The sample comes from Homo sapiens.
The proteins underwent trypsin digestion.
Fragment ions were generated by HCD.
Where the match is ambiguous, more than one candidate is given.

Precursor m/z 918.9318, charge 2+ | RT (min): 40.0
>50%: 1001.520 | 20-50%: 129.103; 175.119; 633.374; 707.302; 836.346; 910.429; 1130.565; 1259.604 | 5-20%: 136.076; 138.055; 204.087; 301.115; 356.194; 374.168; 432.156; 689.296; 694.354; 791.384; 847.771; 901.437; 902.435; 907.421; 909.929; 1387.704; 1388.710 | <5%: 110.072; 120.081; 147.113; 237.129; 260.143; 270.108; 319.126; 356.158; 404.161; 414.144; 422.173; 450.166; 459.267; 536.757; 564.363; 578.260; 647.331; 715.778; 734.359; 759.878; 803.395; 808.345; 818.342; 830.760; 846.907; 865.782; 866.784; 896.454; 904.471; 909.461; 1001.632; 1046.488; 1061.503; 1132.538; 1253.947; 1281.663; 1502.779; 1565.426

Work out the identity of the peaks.
175.119 = y1 +R; 459.267 = y4 +NAV; 647.331 = y6 +GM; 734.359 = y7 +S; 791.384 = y8 +G; 904.471 = y9 +L; 1001.520 = y10 +P; 1130.565 = y11 +E; 1259.604 = y12 +E; 1387.704 = y13 +K; 694.354 = y13(2+); 759.878 = y14(2+) +M; 803.395 = y15(2+) +S; 846.907 = y16(2+) +S; 319.126 = b4; 450.166 = b5 +M; 578.260 = b6 +K; 707.302 = b7 +E; 836.346 = b8 +E; 1046.488 = b10 +PL; 301.115 = b4-18; 432.156 = b5-18; 689.296 = b7-18; 818.342 = b8-18; 422.173 = a5; 909.929 = prec-18(2+); 910.429 = prec-17(2+); 260.143 = internal MK; 1388.710 = y13 isotope

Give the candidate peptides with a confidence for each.
SGSSMKEEPLGSGMNAVR
Est. probability: 99%

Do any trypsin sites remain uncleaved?
No cut occurred after K6, so the count is 1.

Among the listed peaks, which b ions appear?
b4, b5, b6, b7, b8 and b10.

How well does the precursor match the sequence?
The error is -0.8 ppm relative to the theoretical m/z of 918.9326.

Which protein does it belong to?
Transcription factor COE1 (EBF1, Q9UH73), residues 11 to 28.